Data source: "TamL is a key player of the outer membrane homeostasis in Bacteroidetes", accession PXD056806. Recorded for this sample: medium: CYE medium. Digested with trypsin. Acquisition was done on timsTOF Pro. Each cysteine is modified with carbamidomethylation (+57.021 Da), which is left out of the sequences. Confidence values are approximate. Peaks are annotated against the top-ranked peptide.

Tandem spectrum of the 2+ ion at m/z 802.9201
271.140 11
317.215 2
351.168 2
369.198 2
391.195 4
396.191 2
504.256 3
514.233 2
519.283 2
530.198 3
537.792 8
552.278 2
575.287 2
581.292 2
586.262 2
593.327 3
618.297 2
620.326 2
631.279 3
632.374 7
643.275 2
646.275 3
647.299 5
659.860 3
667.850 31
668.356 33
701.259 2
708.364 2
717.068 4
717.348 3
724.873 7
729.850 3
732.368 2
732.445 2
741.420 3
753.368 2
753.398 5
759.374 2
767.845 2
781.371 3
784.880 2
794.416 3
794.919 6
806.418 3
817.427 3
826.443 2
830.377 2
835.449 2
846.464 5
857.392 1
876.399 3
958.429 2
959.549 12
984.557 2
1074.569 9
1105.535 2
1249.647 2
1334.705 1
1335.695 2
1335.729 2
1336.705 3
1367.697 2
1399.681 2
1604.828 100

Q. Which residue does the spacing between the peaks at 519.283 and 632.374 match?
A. That is a gap of 113.091, so it matches leucine or isoleucine (L/I) (residue mass 113.084).

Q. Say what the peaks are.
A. [(391.195, "y3 +SER"), (519.283, "y4 +K"), (632.374, "y5 +I"), (846.464, "y7 +DV"), (959.549, "y8 +L"), (1074.569, "y9 +D"), (537.792, "y9²⁺"), (1334.705, "y11 +PY"), (667.850, "y11²⁺"), (724.873, "y12²⁺ +N"), (753.398, "y13²⁺ +G"), (271.140, "b3 +VGN"), (646.275, "b6 +PYD"), (759.374, "b7 +L"), (351.168, "b4-NH3"), (514.233, "b5-NH3"), (794.416, "prec-NH3²⁺"), (1604.828, "prec"), (668.356, "y11²⁺+i")]

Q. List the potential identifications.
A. VGNPYDLDVIKSER (99%)

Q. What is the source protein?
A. Outer membrane protein assembly factor BamA (SAMN05444388_11393, A0A1M5UC54), residues 191 to 204.

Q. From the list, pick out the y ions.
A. y3, y4, y5, y7, y8, y9, y11, y12 and y13.

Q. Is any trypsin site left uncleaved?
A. 1; cleavage was missed after K11.

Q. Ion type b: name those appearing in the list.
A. b3, b6 and b7.